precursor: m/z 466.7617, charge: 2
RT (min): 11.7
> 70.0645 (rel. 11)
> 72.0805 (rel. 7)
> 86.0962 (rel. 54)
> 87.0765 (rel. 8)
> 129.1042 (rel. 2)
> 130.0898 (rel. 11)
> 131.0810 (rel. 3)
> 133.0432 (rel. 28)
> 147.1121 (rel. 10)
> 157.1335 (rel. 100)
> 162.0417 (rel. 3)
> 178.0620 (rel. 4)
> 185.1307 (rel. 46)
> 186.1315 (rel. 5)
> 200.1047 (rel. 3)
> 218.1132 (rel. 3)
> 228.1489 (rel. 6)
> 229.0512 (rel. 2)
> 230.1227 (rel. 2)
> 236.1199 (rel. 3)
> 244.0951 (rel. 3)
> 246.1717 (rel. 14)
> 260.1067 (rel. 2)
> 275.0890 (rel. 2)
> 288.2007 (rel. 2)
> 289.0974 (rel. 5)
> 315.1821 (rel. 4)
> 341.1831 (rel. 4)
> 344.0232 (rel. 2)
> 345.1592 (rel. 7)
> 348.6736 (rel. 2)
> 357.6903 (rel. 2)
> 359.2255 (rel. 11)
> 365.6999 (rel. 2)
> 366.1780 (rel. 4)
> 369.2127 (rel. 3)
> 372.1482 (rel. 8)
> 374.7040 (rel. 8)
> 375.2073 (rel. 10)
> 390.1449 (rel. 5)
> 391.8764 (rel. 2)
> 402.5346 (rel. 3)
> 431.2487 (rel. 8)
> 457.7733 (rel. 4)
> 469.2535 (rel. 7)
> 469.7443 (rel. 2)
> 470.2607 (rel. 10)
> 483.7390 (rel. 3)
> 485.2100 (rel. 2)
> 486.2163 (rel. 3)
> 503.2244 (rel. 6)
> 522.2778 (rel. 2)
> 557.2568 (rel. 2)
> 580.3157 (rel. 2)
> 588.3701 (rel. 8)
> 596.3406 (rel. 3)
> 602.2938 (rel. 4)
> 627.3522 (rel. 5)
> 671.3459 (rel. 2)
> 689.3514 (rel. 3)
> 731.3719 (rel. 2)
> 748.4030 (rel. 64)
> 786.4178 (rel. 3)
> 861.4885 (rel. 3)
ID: AIC[Carbamidomethyl]QTLVK - leaning
Fragment matches: {"imm(V)": 72.0805, "imm(L/I)": 86.0962, "imm(C(cam))": 133.0432, "y1": 147.1121, "a2": 157.1335, "b2": 185.1307, "internal C[Carbamidomethyl]Q": 289.0974, "b3": 345.1592, "y6-H2O²⁺": 365.6999, "y6²⁺": 374.7040, "internal C[Carbamidomethyl]QT": 390.1449, "y7²⁺": 431.2487, "internal IC[Carbamidomethyl]QT": 503.2244, "y5": 588.3701, "y6-NH3": 731.3719, "y6": 748.4030, "b7": 786.4178, "y7": 861.4885}

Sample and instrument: Sampled organism(s): Pseudomonas taiwanensis. The study tests whether the three respiratory-chain NADH dehydrogenases of the obligate aerobe Pseudomonas taiwanensis are essential, and how knocking out their genes affects physiology and metabolism. Proteomes of wild type and knockout strains were sampled at early, mid and late exponential growth. The sample: strain: VLB120; material: cells. The peptides come from proteins digested with trypsin. Acquired on 6550 iFunnel Q-TOF LC/MS.